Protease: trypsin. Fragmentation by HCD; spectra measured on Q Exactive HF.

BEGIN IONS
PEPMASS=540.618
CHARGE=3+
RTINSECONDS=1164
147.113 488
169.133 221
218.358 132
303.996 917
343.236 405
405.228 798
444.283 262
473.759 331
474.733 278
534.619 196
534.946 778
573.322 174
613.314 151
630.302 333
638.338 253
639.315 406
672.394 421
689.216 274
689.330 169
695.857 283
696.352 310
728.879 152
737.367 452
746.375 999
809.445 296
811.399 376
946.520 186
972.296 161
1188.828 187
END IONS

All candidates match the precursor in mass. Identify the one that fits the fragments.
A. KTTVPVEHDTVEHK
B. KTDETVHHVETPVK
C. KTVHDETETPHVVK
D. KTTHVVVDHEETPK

Answer: B
In terms of matched b and y ions, the counts are 4 for A, 16 for B, 7 for C and 4 for D.

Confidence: 99%
Assigned peaks: [(147.11, "y1+"), (343.24, "y3+"), (405.23, "y7++"), (444.28, "y4+"), (473.76, "y8++"), (474.73, "b8++"), (534.62, "p-H2O+++"), (534.95, "p-NH3+++"), (573.32, "y5+"), (630.30, "b11-H2O++"), (638.34, "y11++"), (639.32, "b11++"), (672.39, "y6+"), (695.86, "y12++"), (737.37, "b13++"), (746.38, "y13++"), (809.45, "y7+"), (811.40, "b7+"), (946.52, "y8+")]